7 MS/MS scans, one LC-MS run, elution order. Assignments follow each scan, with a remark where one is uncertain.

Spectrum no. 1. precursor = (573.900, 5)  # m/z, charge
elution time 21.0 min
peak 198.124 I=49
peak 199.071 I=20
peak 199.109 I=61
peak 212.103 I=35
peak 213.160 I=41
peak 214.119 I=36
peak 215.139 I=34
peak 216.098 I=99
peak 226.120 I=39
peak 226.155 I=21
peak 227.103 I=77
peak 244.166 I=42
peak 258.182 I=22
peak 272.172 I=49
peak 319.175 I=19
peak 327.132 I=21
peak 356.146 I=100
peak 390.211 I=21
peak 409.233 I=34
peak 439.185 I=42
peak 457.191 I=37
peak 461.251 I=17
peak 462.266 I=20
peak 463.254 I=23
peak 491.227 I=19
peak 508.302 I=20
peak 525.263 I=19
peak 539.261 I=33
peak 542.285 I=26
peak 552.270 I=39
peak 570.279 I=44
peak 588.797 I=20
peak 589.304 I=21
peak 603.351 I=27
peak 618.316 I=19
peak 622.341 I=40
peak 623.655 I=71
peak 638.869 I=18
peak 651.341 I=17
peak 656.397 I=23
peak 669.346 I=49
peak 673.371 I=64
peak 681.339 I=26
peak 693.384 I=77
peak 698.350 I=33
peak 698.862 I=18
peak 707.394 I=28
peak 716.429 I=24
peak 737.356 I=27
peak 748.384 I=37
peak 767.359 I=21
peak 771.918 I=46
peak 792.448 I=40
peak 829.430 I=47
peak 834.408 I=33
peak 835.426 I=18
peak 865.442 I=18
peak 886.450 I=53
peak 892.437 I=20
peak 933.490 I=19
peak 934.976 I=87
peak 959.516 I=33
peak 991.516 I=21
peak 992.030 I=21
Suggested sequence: SQPEETLVLPNDEHNRTLVANVHPR
Conf.: almost certain
Chemical formula: C122H197N39O41; Explained intensity: 46%; Order not fixed by the main ion series: S1-Q2, P3-V8, N15-L18, P24-R25
Labelled peaks:
peak 198.124 I=49 [?]
peak 199.071 I=20 [b2-NH3]
peak 199.109 I=61 [?]
peak 212.103 I=35 [?]
peak 213.160 I=41 [?]
peak 214.119 I=36 [?]
peak 215.139 I=34 [?]
peak 216.098 I=99 [b2]
peak 226.120 I=39 [?]
peak 226.155 I=21 [?]
peak 227.103 I=77 [?]
peak 244.166 I=42 [?]
peak 258.182 I=22 [?]
peak 272.172 I=49 [y2]
peak 319.175 I=19 [?]
peak 327.132 I=21 [int PND]
peak 356.146 I=100 [int PEE]
peak 390.211 I=21 [?]
peak 409.233 I=34 [y3]
peak 439.185 I=42 [?]
peak 457.191 I=37 [int PEET]
peak 461.251 I=17 [?]
peak 462.266 I=20 [?]
peak 463.254 I=23 [?]
peak 491.227 I=19 [?]
peak 508.302 I=20 [y4]
peak 525.263 I=19 [?]
peak 539.261 I=33 [?]
peak 542.285 I=26 [?]
peak 552.270 I=39 [?]
peak 570.279 I=44 [int PEETL]
peak 588.797 I=20 [?]
peak 589.304 I=21 [?]
peak 603.351 I=27 [?]
peak 618.316 I=19 [?]
peak 622.341 I=40 [y5]
peak 623.655 I=71 [y16^3]
peak 638.869 I=18 [y11^2]
peak 651.341 I=17 [?]
peak 656.397 I=23 [?]
peak 669.346 I=49 [int PEETLV]
peak 673.371 I=64 [?]
peak 681.339 I=26 [?]
peak 693.384 I=77 [y6]
peak 698.350 I=33 [?]
peak 698.862 I=18 [?]
peak 707.394 I=28 [y12^2]
peak 716.429 I=24 [?]
peak 737.356 I=27 [?]
peak 748.384 I=37 [?]
peak 767.359 I=21 [b7-H2O]
peak 771.918 I=46 [y13^2]
peak 792.448 I=40 [y7]
peak 829.430 I=47 [y14^2]
peak 834.408 I=33 [?]
peak 835.426 I=18 [?]
peak 865.442 I=18 [b23^3]
peak 886.450 I=53 [y15^2]
peak 892.437 I=20 [?]
peak 933.490 I=19 [?]
peak 934.976 I=87 [y16^2]
peak 959.516 I=33 [?]
peak 991.516 I=21 [y17^2]
peak 992.030 I=21 [?]

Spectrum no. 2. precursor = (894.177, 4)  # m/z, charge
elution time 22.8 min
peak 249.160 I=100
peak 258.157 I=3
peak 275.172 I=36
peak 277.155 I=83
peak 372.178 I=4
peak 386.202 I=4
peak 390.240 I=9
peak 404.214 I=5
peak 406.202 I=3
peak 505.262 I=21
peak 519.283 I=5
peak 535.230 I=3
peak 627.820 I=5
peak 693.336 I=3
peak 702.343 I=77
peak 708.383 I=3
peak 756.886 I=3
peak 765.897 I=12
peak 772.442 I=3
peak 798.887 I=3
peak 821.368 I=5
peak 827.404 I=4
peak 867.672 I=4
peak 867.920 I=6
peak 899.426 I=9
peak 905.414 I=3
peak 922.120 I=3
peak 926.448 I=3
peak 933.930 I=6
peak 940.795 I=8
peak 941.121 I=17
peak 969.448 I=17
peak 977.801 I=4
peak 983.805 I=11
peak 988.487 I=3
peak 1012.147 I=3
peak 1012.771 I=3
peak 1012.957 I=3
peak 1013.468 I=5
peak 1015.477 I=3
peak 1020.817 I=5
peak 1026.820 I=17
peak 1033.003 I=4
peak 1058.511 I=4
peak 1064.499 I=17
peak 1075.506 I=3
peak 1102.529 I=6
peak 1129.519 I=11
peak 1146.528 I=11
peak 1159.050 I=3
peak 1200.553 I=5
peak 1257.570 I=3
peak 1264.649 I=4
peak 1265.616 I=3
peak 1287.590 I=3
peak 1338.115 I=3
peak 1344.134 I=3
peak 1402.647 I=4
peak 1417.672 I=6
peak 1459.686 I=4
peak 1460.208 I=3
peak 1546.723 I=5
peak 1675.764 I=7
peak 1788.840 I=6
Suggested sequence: unassigned

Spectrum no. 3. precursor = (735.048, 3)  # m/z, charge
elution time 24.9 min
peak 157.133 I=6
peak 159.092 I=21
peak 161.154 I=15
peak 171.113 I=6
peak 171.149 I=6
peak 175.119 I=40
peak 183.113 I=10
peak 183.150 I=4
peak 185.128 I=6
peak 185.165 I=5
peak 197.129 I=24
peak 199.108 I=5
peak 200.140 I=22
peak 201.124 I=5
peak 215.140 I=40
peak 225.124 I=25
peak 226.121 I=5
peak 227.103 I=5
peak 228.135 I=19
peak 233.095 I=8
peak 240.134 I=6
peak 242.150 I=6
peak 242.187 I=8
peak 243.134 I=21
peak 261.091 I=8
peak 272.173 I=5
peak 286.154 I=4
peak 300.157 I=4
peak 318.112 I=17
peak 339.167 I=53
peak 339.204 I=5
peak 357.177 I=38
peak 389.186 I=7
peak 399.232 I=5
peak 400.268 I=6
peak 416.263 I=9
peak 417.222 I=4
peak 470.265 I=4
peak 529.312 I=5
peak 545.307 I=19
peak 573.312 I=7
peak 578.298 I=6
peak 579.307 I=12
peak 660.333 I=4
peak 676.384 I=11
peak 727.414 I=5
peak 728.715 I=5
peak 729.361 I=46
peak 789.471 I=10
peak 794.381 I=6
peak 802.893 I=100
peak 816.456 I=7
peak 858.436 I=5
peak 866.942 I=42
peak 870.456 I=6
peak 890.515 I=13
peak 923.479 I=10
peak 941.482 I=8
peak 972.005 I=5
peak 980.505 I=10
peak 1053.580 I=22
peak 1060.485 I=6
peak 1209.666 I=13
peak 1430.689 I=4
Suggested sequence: not identified

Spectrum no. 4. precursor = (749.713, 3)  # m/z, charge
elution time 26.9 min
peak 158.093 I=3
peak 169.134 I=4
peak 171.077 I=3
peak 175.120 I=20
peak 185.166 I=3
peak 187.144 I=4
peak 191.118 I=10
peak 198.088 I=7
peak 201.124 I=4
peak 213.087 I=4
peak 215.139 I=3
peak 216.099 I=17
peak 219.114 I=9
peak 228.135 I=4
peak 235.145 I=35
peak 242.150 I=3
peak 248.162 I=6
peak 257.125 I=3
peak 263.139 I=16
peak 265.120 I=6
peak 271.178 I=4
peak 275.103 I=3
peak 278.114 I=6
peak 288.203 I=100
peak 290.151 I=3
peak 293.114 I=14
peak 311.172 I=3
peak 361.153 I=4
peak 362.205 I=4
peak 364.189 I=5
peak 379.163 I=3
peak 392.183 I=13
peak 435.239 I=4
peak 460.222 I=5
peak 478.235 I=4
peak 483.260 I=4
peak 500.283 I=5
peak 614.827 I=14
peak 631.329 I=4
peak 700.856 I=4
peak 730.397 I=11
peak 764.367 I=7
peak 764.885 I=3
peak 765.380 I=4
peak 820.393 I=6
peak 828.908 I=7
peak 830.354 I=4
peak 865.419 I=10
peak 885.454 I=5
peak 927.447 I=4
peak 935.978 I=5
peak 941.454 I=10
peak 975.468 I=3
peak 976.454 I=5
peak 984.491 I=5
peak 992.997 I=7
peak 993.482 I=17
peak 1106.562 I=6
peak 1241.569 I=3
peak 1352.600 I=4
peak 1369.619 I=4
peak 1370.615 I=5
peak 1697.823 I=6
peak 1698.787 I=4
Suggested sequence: VYNTIQQGDLRNDVMPDLR
Conf.: almost certain
Chemical formula: C95H155N29O32S; Explained intensity: 67%; Order not fixed by the main ion series: V1-Y2, G8-D9, L10-D13, P16-D17
Labelled peaks:
peak 158.093 I=3 [y1-NH3]
peak 169.134 I=4 [?]
peak 171.077 I=3 [?]
peak 175.120 I=20 [y1]
peak 185.166 I=3 [?]
peak 187.144 I=4 [int TI-CO]
peak 191.118 I=10 [?]
peak 198.088 I=7 [int NT-H2O]
peak 201.124 I=4 [?]
peak 213.087 I=4 [int PD]
peak 215.139 I=3 [int TI]
peak 216.099 I=17 [int NT]
peak 219.114 I=9 [?]
peak 228.135 I=4 [?]
peak 235.145 I=35 [a2]
peak 242.150 I=3 [int IQ]
peak 248.162 I=6 [?]
peak 257.125 I=3 [int QQ]
peak 263.139 I=16 [b2]
peak 265.120 I=6 [?]
peak 271.178 I=4 [y2-NH3]
peak 275.103 I=3 [?]
peak 278.114 I=6 [int YN]
peak 288.203 I=100 [y2]
peak 290.151 I=3 [?]
peak 293.114 I=14 [?]
peak 311.172 I=3 [?]
peak 361.153 I=4 [int YNT-H2O]
peak 362.205 I=4 [?]
peak 364.189 I=5 [?]
peak 379.163 I=3 [int YNT]
peak 392.183 I=13 [?]
peak 435.239 I=4 [?]
peak 460.222 I=5 [b4-H2O]
peak 478.235 I=4 [b4]
peak 483.260 I=4 [y4-NH3]
peak 500.283 I=5 [y4]
peak 614.827 I=14 [y10^2]
peak 631.329 I=4 [y5]
peak 700.856 I=4 [y12^2]
peak 730.397 I=11 [y6]
peak 764.367 I=7 [?]
peak 764.885 I=3 [y13^2]
peak 765.380 I=4 [?]
peak 820.393 I=6 [y14-NH3^2]
peak 828.908 I=7 [y14^2]
peak 830.354 I=4 [?]
peak 865.419 I=10 [b15-H2O^2]
peak 885.454 I=5 [y15^2]
peak 927.447 I=4 [y16-NH3^2]
peak 935.978 I=5 [y16^2]
peak 941.454 I=10 [y8-H2O]
peak 975.468 I=3 [?]
peak 976.454 I=5 [?]
peak 984.491 I=5 [y17-NH3^2]
peak 992.997 I=7 [y17^2]
peak 993.482 I=17 [?]
peak 1106.562 I=6 [?]
peak 1241.569 I=3 [?]
peak 1352.600 I=4 [?]
peak 1369.619 I=4 [?]
peak 1370.615 I=5 [?]
peak 1697.823 I=6 [?]
peak 1698.787 I=4 [?]

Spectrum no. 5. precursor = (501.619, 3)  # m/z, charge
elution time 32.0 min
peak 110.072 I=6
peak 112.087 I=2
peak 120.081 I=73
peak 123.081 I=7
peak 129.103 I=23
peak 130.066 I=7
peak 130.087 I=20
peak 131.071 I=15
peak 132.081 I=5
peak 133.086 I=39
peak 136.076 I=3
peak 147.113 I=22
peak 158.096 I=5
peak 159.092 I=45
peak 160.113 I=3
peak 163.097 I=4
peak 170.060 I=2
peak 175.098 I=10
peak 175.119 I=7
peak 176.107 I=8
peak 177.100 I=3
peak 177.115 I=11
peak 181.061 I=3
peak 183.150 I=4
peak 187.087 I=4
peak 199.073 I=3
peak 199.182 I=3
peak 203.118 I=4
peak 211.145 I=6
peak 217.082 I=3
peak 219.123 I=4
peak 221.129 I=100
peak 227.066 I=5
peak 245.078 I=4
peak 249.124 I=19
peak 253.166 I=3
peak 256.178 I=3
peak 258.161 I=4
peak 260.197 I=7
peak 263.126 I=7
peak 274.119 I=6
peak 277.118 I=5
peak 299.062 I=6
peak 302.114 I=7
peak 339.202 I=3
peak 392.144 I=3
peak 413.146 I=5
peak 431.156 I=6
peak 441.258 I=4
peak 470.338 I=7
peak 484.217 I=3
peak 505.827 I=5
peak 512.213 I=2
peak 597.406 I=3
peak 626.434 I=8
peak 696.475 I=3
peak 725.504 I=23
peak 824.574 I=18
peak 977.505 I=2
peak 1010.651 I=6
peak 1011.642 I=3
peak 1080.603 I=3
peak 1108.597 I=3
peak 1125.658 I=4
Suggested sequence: TFEDWVVRPLLK
Conf.: almost certain
Chemical formula: C72H111N17O18; Explained intensity: 67%; Order not fixed by the main ion series: T1-F2, E3-D4, P9-L10
Labelled peaks:
peak 110.072 I=6 [?]
peak 112.087 I=2 [Imm-R-NH3]
peak 120.081 I=73 [Imm-F]
peak 123.081 I=7 [?]
peak 129.103 I=23 [y1-H2O]
peak 130.066 I=7 [?]
peak 130.087 I=20 [y1-NH3]
peak 131.071 I=15 [?]
peak 132.081 I=5 [?]
peak 133.086 I=39 [?]
peak 136.076 I=3 [?]
peak 147.113 I=22 [y1]
peak 158.096 I=5 [?]
peak 159.092 I=45 [Imm-W]
peak 160.113 I=3 [?]
peak 163.097 I=4 [?]
peak 170.060 I=2 [?]
peak 175.098 I=10 [?]
peak 175.119 I=7 [?]
peak 176.107 I=8 [?]
peak 177.100 I=3 [?]
peak 177.115 I=11 [?]
peak 181.061 I=3 [?]
peak 183.150 I=4 [int PL-CO]
peak 187.087 I=4 [?]
peak 199.073 I=3 [?]
peak 199.182 I=3 [?]
peak 203.118 I=4 [?]
peak 211.145 I=6 [int PL]
peak 217.082 I=3 [int ED-CO]
peak 219.123 I=4 [?]
peak 221.129 I=100 [a2]
peak 227.066 I=5 [int ED-H2O]
peak 245.078 I=4 [int ED]
peak 249.124 I=19 [b2]
peak 253.166 I=3 [?]
peak 256.178 I=3 [int VR]
peak 258.161 I=4 [?]
peak 260.197 I=7 [y2]
peak 263.126 I=7 [?]
peak 274.119 I=6 [int DW-CO]
peak 277.118 I=5 [int FE]
peak 299.062 I=6 [?]
peak 302.114 I=7 [int DW]
peak 339.202 I=3 [?]
peak 392.144 I=3 [int FED]
peak 413.146 I=5 [int EDW-H2O]
peak 431.156 I=6 [int EDW]
peak 441.258 I=4 [?]
peak 470.338 I=7 [y4]
peak 484.217 I=3 [?]
peak 505.827 I=5 [y8^2]
peak 512.213 I=2 [?]
peak 597.406 I=3 [?]
peak 626.434 I=8 [y5]
peak 696.475 I=3 [?]
peak 725.504 I=23 [y6]
peak 824.574 I=18 [y7]
peak 977.505 I=2 [?]
peak 1010.651 I=6 [y8]
peak 1011.642 I=3 [?]
peak 1080.603 I=3 [?]
peak 1108.597 I=3 [?]
peak 1125.658 I=4 [?]

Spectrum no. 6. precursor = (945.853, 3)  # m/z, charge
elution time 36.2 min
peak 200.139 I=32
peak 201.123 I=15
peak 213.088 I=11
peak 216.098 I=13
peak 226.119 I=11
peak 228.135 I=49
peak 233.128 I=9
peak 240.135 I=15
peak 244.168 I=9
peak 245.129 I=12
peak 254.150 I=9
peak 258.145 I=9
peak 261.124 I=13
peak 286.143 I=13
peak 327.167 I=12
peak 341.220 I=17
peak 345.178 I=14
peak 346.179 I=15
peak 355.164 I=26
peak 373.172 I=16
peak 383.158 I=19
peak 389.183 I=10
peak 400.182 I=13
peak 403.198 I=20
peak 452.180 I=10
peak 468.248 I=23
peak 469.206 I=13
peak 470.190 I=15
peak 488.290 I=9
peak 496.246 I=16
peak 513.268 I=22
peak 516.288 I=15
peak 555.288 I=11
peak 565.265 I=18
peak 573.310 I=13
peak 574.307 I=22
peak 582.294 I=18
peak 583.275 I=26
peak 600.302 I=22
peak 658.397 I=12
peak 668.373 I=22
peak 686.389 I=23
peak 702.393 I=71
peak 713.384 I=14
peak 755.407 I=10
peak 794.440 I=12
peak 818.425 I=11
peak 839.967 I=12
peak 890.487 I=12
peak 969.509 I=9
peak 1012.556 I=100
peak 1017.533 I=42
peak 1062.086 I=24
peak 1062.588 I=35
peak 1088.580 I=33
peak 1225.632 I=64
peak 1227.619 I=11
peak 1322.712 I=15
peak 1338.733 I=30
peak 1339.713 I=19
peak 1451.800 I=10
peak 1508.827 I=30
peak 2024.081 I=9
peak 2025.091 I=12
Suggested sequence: unassigned

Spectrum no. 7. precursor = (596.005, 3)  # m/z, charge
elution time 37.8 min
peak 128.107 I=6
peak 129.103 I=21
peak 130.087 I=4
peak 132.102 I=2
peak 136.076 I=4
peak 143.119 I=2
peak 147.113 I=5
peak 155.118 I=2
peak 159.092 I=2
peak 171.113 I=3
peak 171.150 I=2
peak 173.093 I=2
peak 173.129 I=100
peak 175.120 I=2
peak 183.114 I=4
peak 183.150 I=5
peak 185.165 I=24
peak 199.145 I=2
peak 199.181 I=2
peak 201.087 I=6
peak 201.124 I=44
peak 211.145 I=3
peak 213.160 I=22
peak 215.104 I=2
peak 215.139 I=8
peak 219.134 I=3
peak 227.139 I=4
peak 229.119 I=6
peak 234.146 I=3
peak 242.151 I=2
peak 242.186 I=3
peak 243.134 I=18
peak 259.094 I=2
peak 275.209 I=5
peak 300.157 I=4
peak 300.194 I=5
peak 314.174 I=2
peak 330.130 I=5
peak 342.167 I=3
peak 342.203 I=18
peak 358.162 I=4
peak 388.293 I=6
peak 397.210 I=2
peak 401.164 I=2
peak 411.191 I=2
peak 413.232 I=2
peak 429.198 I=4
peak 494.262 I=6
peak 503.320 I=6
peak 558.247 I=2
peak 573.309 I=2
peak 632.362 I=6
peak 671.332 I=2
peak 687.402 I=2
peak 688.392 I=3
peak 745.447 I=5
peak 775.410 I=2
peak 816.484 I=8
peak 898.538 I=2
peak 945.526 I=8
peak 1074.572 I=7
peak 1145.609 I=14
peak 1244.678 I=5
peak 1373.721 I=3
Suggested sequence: TVVLEVAEEALEDLKK
Conf.: highly likely
Chemical formula: C79H136N18O28; Explained intensity: 85%; Order not fixed by the main ion series: T1-V2
Labelled peaks:
peak 128.107 I=6 [?]
peak 129.103 I=21 [y1-H2O]
peak 130.087 I=4 [y1-NH3]
peak 132.102 I=2 [?]
peak 136.076 I=4 [?]
peak 143.119 I=2 [int VA-CO]
peak 147.113 I=5 [y1]
peak 155.118 I=2 [?]
peak 159.092 I=2 [?]
peak 171.113 I=3 [int VA]
peak 171.150 I=2 [int VV-CO]
peak 173.093 I=2 [int AE-CO]
peak 173.129 I=100 [a2]
peak 175.120 I=2 [?]
peak 183.114 I=4 [b2-H2O]
peak 183.150 I=5 [?]
peak 185.165 I=24 [int VL-CO]
peak 199.145 I=2 [int VV]
peak 199.181 I=2 [?]
peak 201.087 I=6 [int AE]
peak 201.124 I=44 [b2]
peak 211.145 I=3 [?]
peak 213.160 I=22 [int VL]
peak 215.104 I=2 [?]
peak 215.139 I=8 [int LE-CO]
peak 219.134 I=3 [?]
peak 227.139 I=4 [?]
peak 229.119 I=6 [int EV]
peak 234.146 I=3 [?]
peak 242.151 I=2 [?]
peak 242.186 I=3 [int LK]
peak 243.134 I=18 [int LE]
peak 259.094 I=2 [int EE]
peak 275.209 I=5 [y2]
peak 300.157 I=4 [int EVA]
peak 300.194 I=5 [b3]
peak 314.174 I=2 [int EAL]
peak 330.130 I=5 [int AEE]
peak 342.167 I=3 [?]
peak 342.203 I=18 [int VLE]
peak 358.162 I=4 [int LED]
peak 388.293 I=6 [y3]
peak 397.210 I=2 [?]
peak 401.164 I=2 [?]
peak 411.191 I=2 [?]
peak 413.232 I=2 [?]
peak 429.198 I=4 [int EVAE]
peak 494.262 I=6 [?]
peak 503.320 I=6 [y4]
peak 558.247 I=2 [?]
peak 573.309 I=2 [y10^2]
peak 632.362 I=6 [y5]
peak 671.332 I=2 [?]
peak 687.402 I=2 [?]
peak 688.392 I=3 [?]
peak 745.447 I=5 [y6]
peak 775.410 I=2 [?]
peak 816.484 I=8 [y7]
peak 898.538 I=2 [?]
peak 945.526 I=8 [y8]
peak 1074.572 I=7 [y9]
peak 1145.609 I=14 [y10]
peak 1244.678 I=5 [y11]
peak 1373.721 I=3 [y12]

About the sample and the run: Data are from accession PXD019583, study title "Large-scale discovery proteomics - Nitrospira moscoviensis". This sample is of Nitrospira moscoviensis origin. Sample details: strain: M-1; genome: NZ_CP011801.1; material: cells; medium: NOB mineral salts medium with nitrite; setting: membrane bioreactor, steady state; extract: membrane protein fraction (DDM solubilised). Proteins were cut into peptides with trypsin. Instrument of acquisition: Q Exactive.